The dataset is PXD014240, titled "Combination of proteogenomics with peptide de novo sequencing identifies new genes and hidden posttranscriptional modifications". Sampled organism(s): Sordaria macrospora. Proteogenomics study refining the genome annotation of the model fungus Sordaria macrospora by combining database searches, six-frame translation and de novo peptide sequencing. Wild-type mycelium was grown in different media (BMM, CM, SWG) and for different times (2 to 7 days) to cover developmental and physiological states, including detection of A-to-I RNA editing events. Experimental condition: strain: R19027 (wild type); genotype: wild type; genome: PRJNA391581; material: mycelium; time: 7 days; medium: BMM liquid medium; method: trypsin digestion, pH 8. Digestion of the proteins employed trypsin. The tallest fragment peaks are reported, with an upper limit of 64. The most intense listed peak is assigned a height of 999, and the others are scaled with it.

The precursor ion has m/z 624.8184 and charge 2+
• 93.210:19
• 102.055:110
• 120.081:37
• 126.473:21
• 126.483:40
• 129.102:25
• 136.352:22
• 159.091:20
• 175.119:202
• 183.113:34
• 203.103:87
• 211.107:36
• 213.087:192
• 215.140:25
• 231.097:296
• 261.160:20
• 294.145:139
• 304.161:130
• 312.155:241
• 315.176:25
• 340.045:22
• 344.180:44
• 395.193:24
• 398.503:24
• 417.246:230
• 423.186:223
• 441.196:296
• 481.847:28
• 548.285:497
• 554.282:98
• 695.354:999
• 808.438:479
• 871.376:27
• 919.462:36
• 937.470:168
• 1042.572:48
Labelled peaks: 695.354: y5, 548.285: y4, 808.438: y6, 231.097: int TE, 441.196: b4, 312.155: b3, 417.246: y3, 423.186: b4-H2O, 175.119: y1, 213.087: int TE-H2O, 937.470: y7, 294.145: b3-H2O, 304.161: y2, 102.055: imm. E, 554.282: b5, 203.103: int TE-CO, 344.180: int TEL, 120.081: imm. F, 919.462: y7-H2O, 211.107: b2, 183.113: a2, 261.160: int LF
Leading candidate: [-17.0265]-QVTELFMLER, probability 99%
Chemical formula: C56H89N13O17S; Monoisotopic mass: 1247.6220 Da; Precursor mass error: +0.2 ppm; Share of listed intensity explained: 93%; Bond coverage: 8 of 9; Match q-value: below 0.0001; Source protein: F-box domain-containing protein (SMACR_01761, A0A8S9A2V6); Measured neutral mass: 1247.622 Da